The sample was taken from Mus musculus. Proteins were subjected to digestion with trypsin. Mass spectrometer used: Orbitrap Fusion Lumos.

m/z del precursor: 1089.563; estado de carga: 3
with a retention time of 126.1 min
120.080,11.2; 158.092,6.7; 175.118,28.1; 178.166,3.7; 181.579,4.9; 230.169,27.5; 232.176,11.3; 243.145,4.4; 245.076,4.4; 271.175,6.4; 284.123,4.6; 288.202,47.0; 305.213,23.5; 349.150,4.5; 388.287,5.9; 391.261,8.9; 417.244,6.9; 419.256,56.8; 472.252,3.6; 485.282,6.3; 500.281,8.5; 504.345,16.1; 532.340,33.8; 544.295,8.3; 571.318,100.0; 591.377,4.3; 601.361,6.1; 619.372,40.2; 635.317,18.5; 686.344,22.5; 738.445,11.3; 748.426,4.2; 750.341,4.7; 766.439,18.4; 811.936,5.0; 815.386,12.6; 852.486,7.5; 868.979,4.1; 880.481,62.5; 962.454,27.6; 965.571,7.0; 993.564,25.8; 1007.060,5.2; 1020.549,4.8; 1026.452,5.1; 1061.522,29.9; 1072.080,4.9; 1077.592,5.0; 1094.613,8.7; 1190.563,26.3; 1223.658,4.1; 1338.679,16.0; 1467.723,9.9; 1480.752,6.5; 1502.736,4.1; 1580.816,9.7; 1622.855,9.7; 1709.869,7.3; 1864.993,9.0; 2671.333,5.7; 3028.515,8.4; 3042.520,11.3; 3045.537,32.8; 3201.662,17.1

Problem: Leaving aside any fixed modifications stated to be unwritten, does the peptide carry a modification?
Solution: Yes, namely a TMTpro tag on the N-terminus, a TMTpro tag on K12 and oxidation on M19.

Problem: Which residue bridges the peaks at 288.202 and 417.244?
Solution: Observed difference: 129.042. Matching residue: glutamate (E). Residue mass: 129.043.

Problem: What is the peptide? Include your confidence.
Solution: (tmtpro)-NLSFNITEDELK(tmtpro)EVFEDAM(ox)EIR (confidence 99%)

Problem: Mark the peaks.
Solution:
ion	m/z
y5-CH4SO	571.318
b5	880.481
b1	419.256
y2	288.202
b3	619.372
b2	532.340
y9-CH4SO	1061.522
y1	175.118
y8-CH4SO	962.454
y10-CH4SO	1190.563
b6	993.564
intact tag	305.213
y6-CH4SO	686.344
y5	635.317
b4	766.439
a2	504.345
b9	1338.679
y7-CH4SO	815.386
a4	738.445
imm(F)	120.080
b10	1467.723
y11-CH4SO	1622.855
b11	1580.816
y13-CH4SO	1864.993
a1	391.261
b7	1094.613
y4-CH4SO	500.281
a5	852.486
a6	965.571
y3	417.244
y1-NH3	158.092
y2-NH3	271.175
b3-H2O	601.361
y20-CH4SO	2671.333
b12^2	1007.060
y8	1026.452
b7-NH3	1077.592
y6	750.341
SFN internal	349.150
ED internal	245.076
a3	591.377
b4-H2O	748.426
b8	1223.658

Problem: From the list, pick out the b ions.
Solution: b1, b2, b3, b4, b5, b6, b7, b8, b9, b10, b11 and b12.

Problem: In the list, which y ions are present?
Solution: y1, y2, y3, y5, y6 and y8.

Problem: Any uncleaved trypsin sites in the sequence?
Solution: Number missed: 1, directly after K12.